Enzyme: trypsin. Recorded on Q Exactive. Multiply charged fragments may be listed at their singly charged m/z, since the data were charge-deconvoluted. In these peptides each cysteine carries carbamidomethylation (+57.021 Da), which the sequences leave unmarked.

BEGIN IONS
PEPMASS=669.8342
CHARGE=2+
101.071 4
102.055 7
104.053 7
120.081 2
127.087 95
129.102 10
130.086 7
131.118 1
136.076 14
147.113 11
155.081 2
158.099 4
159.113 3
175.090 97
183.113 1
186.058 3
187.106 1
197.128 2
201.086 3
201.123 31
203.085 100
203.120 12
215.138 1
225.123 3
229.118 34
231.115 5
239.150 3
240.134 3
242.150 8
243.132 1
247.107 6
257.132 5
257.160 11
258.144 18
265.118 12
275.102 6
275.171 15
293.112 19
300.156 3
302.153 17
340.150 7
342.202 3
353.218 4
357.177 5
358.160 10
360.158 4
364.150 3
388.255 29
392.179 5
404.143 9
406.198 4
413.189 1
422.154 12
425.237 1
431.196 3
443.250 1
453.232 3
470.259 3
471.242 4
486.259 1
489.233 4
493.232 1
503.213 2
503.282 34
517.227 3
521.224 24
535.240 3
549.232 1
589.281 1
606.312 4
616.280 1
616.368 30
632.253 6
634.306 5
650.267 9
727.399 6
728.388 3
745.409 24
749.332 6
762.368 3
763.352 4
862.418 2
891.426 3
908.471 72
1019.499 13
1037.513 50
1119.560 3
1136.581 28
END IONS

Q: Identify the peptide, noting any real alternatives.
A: AMVEYEIDLQK
How sure: near certain, 99%
Alternative assignments: none

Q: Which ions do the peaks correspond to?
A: y1+ 147.113 | y2+ 275.171 | y3+ 388.255 | y4+ 503.282 | y5+ 616.368 | y6+ 745.409 | y7+ 908.471 | y8+ 1037.513 | y9+ 1136.581 | b2+ 203.085 | b3+ 302.153 | b4+ 431.196 | y1-H2O+ 129.102 | y1-NH3+ 130.086 | y2-H2O+ 257.160 | y2-NH3+ 258.144 | y4-NH3+ 486.259 | y6-H2O+ 727.399 | y6-NH3+ 728.388 | y8-H2O+ 1019.499 | y9-NH3+ 1119.560 | b4-H2O+ 413.189 | a2+ 175.090 | int VE-CO 201.123 | int MV-CO 203.120 | int EI-CO 215.138 | int EI-H2O 225.123 | int VE 229.118 | int MV 231.115 | int LQ 242.150 | int EI 243.132 | int EY-CO 265.118 | int EY-H2O 275.102 | int EY 293.112 | int EID-H2O 340.150 | int IDL 342.202 | int DLQ 357.177 | int EID 358.160 | int MVE 360.158 | int VEY 392.179 | int EYE-H2O 404.143 | int YEI 406.198 | int EYE 422.154 | int IDLQ 470.259 | int EIDL 471.242 | int VEYE 521.224 | int EYEI 535.240 | immonium Q 101.071 | immonium E 102.055 | immonium M 104.053 | immonium Y 136.076

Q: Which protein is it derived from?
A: Poly [ADP-ribose] polymerase 1 (PARP1, P09874), residues 685 to 695.

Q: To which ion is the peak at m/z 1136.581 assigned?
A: Peak m/z 1136.581 -> y9+: the last 9 residues (VEYEIDLQK), charge 1+.

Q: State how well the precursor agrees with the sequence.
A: Referenced to the computed m/z of 669.8341, the error is +0.1 ppm.